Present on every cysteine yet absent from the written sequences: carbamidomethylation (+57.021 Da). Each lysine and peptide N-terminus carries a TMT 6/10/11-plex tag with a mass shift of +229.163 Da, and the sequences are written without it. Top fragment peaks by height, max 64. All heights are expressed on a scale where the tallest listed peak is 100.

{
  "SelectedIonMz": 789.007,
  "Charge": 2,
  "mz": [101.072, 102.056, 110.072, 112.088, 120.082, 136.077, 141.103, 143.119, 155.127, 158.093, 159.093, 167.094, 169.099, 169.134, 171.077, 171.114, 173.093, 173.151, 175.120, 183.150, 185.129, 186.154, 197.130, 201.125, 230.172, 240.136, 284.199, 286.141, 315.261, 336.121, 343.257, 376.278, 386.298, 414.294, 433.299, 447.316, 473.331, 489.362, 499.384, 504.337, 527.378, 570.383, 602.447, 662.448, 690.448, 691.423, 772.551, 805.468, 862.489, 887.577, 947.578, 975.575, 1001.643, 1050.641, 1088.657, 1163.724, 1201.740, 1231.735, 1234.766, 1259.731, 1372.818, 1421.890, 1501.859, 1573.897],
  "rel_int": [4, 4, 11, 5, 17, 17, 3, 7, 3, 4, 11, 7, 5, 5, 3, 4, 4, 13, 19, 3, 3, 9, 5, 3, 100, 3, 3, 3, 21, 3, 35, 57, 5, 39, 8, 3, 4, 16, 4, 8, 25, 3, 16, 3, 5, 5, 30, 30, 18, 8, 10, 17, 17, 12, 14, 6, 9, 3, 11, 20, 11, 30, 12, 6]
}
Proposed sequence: LALYDGILIK (prob. 99%)
Matched intensity: 66% | Backbone bonds with an ion: 9 of 9 | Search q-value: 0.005 | Protein's organism: Cupriavidus necator | Measured neutral mass: 1575.999 Da
Fragment matches: {"136.08": "imm(Y)", "143.12": "internal GI-CO", "171.11": "internal GI", "185.13": "internal AL", "230.17": "cleaved tag", "284.20": "internal GIL", "286.14": "internal DGI", "315.26": "a1+", "336.12": "internal YDG", "343.26": "b1+", "376.28": "y1+", "386.30": "a2+", "414.29": "b2+", "489.36": "y2+", "499.38": "a3+", "527.38": "b3+", "602.45": "y3+", "662.45": "a4+", "690.45": "b4+", "772.55": "y5+", "805.47": "b5+", "862.49": "b6+", "887.58": "y6+", "947.58": "a7+", "975.58": "b7+", "1050.64": "y7+", "1088.66": "b8+", "1163.72": "y8+", "1201.74": "b9+", "1234.77": "y9+"}

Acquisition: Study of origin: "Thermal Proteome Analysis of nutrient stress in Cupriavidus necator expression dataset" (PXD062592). This sample is of Cupriavidus necator H16 origin. The sample: strain: H16; material: cells. Protein digestion was performed with trypsin. The instrument was Q Exactive. The peak lists were processed by MaxQuant, which moves fragments of known charge to their 1+ m/z.